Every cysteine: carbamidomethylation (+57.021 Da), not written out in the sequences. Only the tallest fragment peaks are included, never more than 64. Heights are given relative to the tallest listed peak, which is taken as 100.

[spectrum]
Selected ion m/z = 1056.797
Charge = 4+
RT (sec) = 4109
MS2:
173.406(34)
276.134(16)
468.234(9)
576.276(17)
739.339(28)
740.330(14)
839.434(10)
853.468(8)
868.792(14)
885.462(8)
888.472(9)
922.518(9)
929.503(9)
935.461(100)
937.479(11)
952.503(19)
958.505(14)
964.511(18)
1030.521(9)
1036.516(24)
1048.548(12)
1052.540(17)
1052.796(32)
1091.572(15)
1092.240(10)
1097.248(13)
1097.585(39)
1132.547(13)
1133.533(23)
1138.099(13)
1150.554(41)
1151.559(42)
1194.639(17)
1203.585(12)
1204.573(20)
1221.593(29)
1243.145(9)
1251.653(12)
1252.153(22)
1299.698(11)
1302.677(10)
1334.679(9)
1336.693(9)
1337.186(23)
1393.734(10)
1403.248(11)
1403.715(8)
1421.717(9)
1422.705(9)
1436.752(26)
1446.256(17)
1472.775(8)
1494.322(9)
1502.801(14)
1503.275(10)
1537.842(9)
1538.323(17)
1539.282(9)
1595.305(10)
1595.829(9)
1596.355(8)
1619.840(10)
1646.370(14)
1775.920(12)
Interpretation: FQILMYRPLYFFGVGNKAELNTSLSLANTPVYSNNNK [90%]
Mods: none
Formula: C194H295N49O55S
Share of listed intensity explained: 68%
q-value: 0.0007
From protein: Periplasmic oligopeptide-binding protein (oppA, A0A0D8FXN5)
Residues: 89-125
Assignments: 276.134 b2+, 468.234 y8++, 576.276 y5+, 739.339 y6+, 888.472 b14++, 935.461 y8+, 952.503 b7+, 1036.516 y9+, 1052.540 precursor-NH3++++, 1052.796 precursor-NH3++++ 13C, 1091.572 y30+++, 1097.248 b29+++, 1097.585 b29+++ 13C, 1132.547 y10-H2O+, 1133.533 y10-NH3+, 1138.099 b19++, 1150.554 y10+, 1151.559 y10+ 13C, 1194.639 b20++, 1203.585 y11-H2O+, 1204.573 y11-NH3+, 1221.593 y11+, 1243.145 b21-NH3++, 1251.653 b21++, 1252.153 b21++ 13C, 1334.679 y12+, 1336.693 b23-H2O++, 1337.186 b23-NH3++, 1393.734 b24-NH3++, 1403.715 y13-H2O+, 1421.717 y13+, 1436.752 b25-H2O++, 1472.775 b11+, 1537.842 b27++, 1619.840 b12+, 1775.920 b14+

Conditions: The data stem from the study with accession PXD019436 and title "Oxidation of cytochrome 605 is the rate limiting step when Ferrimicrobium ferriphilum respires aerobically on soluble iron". The sample under study is from Ferrimicrobium acidiphilum DSM 19497. Conditions of this sample: strain: DSM 19497; material: cells. The digestion used trypsin. Instrument: Orbitrap Fusion (fragmentation by HCD).